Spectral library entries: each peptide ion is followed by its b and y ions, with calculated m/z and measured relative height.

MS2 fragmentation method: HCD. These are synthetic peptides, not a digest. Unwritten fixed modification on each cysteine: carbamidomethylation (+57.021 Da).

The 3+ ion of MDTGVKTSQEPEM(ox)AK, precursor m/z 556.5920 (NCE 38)
147.113 28 y1
218.150 18 y2
247.075 56 b2
296.144 20 y5 2+
348.122 7 b3
365.185 32 y3
494.228 14 y4
504.212 6 b5
539.248 6 b10 2+
582.782 19 y10 2+
591.281 100 y5
632.307 3 b6
632.316 3 y11 2+
660.827 9 y12 2+
711.351 9 y13 2+
720.323 16 y6
733.355 3 b7
768.864 7 y14 2+
848.382 4 y7
935.414 18 y8
948.445 3 b9
1036.462 29 y9
1164.557 9 y10

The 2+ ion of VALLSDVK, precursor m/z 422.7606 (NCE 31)
147.113 24 y1
171.113 71 b2
246.181 72 y2
284.197 16 b3
361.208 14 y3
448.240 61 y4
561.324 73 y5
599.340 3 b6
674.408 100 y6
745.445 75 y7

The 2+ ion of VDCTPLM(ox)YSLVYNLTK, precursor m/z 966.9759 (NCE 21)
147.113 6 y1
215.103 7 b2
248.160 14 y2
361.245 7 y3
375.133 23 b3
475.287 15 y4
476.181 37 b4
638.351 31 y5
686.318 6 b6
729.389 70 y12 2+
737.419 11 y6
779.913 15 y13 2+
833.353 13 b7
850.503 5 y7
859.928 28 y14 2+
917.442 3 y15 2+
937.535 25 y8
996.417 7 b8
1100.599 27 y9
1196.533 6 b10
1247.634 15 y10
1295.601 13 b11
1457.771 100 y12
1558.819 10 y13
1685.791 4 b14

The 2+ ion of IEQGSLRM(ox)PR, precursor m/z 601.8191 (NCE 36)
175.119 48 y1
243.134 100 b2
272.172 78 y2
371.193 21 b3
419.207 25 y3
480.756 98 y8 2+
545.277 13 y9 2+
784.431 44 b7
832.446 5 y7
931.467 6 b8

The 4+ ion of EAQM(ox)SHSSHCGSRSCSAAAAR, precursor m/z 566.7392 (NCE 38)
175.119 19 y1
201.087 4 b2
246.156 3 y2
317.193 7 y3
329.146 3 b3
388.230 9 y4
459.267 6 y5
464.207 10 y13 3+
518.751 5 y10 2+
522.228 13 y15 3+
546.299 6 y6
547.262 49 y11 2+
567.915 21 y16 3+
596.925 17 y17 3+
627.277 100 y12 2+
645.937 7 y18 3+
695.807 23 y13 2+
712.302 3 y20 3+
739.323 35 y14 2+
782.839 74 y15 2+
793.362 8 y8
851.368 11 y16 2+
894.884 8 y17 2+

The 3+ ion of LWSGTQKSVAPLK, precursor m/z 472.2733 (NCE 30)
147.113 30 y1
260.197 6 y2
300.171 12 b2
357.250 24 y3
387.203 2 b3
428.287 7 y4
486.298 3 y9 2+
514.809 9 y10 2+
527.355 3 y5
558.325 100 y11 2+
614.387 13 y6
651.364 42 y12 2+
742.482 4 y7
1028.610 3 y10
1115.642 2 y11
1155.616 2 b11

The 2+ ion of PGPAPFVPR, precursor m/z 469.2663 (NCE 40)
155.081 56 b2
175.119 51 y1
252.134 20 b3
272.172 26 y2
308.184 43 y5 2+
323.171 17 b4
371.240 16 y3
518.309 16 y4
615.361 100 y5
686.398 21 y6
783.451 18 y7
840.473 46 y8

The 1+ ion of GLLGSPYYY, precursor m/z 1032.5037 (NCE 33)
171.113 12 b2
182.081 6 y1
284.197 9 b3
341.218 6 b4
345.145 100 y2
428.250 11 b5
508.208 13 y3
525.303 3 b6
605.261 76 y4
688.366 4 b7
692.293 7 y5
851.430 2 b8
862.398 1 y7

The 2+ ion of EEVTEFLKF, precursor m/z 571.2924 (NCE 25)
166.086 35 y1
259.092 39 b2
294.181 58 y2
358.161 8 b3
392.716 14 y6 2+
407.265 19 y3
442.250 13 y7 2+
459.209 2 b4
488.753 1 b8 2+
506.771 1 y8 2+
554.334 49 y4
588.251 2 b5
683.376 46 y5
735.320 5 b6
784.424 100 y6
848.404 6 b7
883.492 56 y7
976.499 2 b8
1012.535 4 y8

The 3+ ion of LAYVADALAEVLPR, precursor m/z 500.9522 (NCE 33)
175.119 72 y1
185.128 33 b2
272.172 67 y2
385.256 53 y3
484.324 93 y4
613.367 93 y5
633.324 31 b6
684.404 100 y6
704.361 31 b7
797.488 22 y7
1054.589 24 y10